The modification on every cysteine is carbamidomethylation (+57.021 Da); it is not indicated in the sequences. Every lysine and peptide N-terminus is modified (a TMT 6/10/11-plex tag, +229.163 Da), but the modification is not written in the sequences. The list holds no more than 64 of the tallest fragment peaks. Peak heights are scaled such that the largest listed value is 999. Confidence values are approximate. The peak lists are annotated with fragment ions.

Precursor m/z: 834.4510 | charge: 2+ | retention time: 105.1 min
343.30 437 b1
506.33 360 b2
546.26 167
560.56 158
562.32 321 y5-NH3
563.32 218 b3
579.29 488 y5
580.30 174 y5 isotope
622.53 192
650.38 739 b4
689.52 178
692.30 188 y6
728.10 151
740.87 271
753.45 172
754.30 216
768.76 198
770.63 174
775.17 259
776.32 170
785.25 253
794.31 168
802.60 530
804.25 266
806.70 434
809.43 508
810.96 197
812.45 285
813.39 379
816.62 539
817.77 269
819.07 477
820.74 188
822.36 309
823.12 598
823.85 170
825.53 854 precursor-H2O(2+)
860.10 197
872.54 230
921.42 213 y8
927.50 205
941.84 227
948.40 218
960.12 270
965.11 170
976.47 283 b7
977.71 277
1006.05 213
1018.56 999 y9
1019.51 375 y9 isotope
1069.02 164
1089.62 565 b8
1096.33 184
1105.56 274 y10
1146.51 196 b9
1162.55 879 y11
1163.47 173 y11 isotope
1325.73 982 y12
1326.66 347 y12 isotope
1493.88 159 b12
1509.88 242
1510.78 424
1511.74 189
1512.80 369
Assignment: LYGSPTQIGPSYR
Probability: 0.99
Modified residues: only the fixed ones; Elemental formula: C73[13C]4H119N18[15N]O22; Calculated monoisotopic mass: 1666.8882 Da; Share of listed intensity explained: 45%; Backbone bonds with an ion: 9 of 12; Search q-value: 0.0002; Protein match: Putative Polycomb group protein ASXL2 (ASXL2, Q76L83); Location: 1316-1328; Protein's organism: Homo sapiens; Measured neutral mass: 1666.887 Da; Order not fixed by the main ion series: T6-Q7, P10-Y12

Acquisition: Sample species: Homo sapiens. Protein digestion was performed with trypsin. Fragmentation: CID; instrument: Orbitrap Fusion. Fragment m/z values are accurate only to about 0.5.